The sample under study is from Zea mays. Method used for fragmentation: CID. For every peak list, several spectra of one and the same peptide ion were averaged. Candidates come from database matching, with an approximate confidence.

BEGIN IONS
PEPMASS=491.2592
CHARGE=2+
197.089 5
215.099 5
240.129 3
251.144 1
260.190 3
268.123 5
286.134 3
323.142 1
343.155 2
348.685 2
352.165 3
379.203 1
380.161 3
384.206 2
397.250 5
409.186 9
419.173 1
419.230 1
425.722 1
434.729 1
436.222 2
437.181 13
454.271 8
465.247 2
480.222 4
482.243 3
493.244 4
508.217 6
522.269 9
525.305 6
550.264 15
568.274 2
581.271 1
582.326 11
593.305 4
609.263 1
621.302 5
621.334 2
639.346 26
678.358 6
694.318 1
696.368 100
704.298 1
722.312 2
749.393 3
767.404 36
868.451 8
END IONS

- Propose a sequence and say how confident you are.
  [Acetyl]-ATAGGGAGHLK, 0.99

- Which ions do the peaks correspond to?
  197.089: b2-H2O | 215.099: b2 | 251.144: int(HL) | 260.190: y2 | 268.123: b3-H2O | 286.134: b3 | 323.142: int(GAGH) | 343.155: b4 | 348.685: y8²⁺ | 379.203: int(AGHL) | 384.206: y9²⁺ | 397.250: y3 | 425.722: y10-H2O²⁺ | 434.729: y10²⁺ | 454.271: y4 | 482.243: prec-H2O²⁺ | 525.305: y5 | 582.326: y6 | 639.346: y7 | 694.318: a9 | 696.368: y8 | 704.298: b9-H2O | 722.312: b9 | 767.404: y9 | 868.451: y10

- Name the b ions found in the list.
  b2, b3, b4 and b9.